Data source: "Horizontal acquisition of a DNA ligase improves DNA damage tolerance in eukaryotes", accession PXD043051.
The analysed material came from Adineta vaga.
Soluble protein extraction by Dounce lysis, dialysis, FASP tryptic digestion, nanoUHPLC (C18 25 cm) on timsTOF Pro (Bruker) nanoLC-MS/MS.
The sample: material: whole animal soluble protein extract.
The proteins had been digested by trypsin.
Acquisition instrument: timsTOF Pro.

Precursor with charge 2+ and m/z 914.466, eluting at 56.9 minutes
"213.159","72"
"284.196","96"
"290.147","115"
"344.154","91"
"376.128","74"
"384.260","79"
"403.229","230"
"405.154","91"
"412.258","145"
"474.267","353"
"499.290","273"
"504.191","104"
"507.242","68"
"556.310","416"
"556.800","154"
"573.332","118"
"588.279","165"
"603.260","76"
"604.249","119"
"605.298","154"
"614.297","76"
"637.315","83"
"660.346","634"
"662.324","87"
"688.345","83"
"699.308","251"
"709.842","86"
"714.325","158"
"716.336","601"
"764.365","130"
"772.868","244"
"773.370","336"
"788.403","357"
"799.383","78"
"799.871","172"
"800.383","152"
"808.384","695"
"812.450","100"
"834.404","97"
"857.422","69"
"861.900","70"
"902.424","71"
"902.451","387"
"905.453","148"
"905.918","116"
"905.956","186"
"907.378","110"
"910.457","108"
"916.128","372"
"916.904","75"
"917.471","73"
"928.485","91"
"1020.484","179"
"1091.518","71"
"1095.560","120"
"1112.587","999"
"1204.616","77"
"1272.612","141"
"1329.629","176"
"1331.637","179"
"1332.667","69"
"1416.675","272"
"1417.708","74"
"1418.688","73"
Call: VIAQSGC[Carbamidomethyl]PLNQWAIDR
Conf.: 99%
PTMs: carbamidomethylation on C7
Chemical formula: C79H126N24O24S
Theoretical neutral mass: 1826.9098 Da
Share of listed intensity explained: 69%
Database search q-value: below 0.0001
Observed mass: 1826.917 Da
Assigned peaks:
| m/z | ion |
|---|---|
| 213.159 | b(2) |
| 284.196 | b(3) |
| 290.147 | y(2) |
| 344.154 | internal-AQSG |
| 384.260 | a(4) |
| 403.229 | y(3) |
| 412.258 | b(4) |
| 474.267 | y(4) |
| 499.290 | b(5) |
| 556.310 | b(6) |
| 556.800 | y(9)²⁺ |
| 660.346 | y(5) |
| 688.345 | a(7) |
| 699.308 | b(7)-NH3 |
| 716.336 | b(7) |
| 764.365 | y(13)-NH3²⁺ |
| 772.868 | y(13)²⁺ |
| 773.370 | y(13)²⁺ iso1 |
| 788.403 | y(6) |
| 799.383 | y(14)-H2O²⁺ |
| 799.871 | y(14)-NH3²⁺ |
| 808.384 | y(14)²⁺ |
| 902.451 | y(7) |
| 905.453 | parent-H2O²⁺ |
| 905.956 | parent-NH3²⁺ |
| 1095.560 | y(9)-NH3 |
| 1112.587 | y(9) |
| 1272.612 | y(10) |
| 1329.629 | y(11) |
| 1416.675 | y(12) |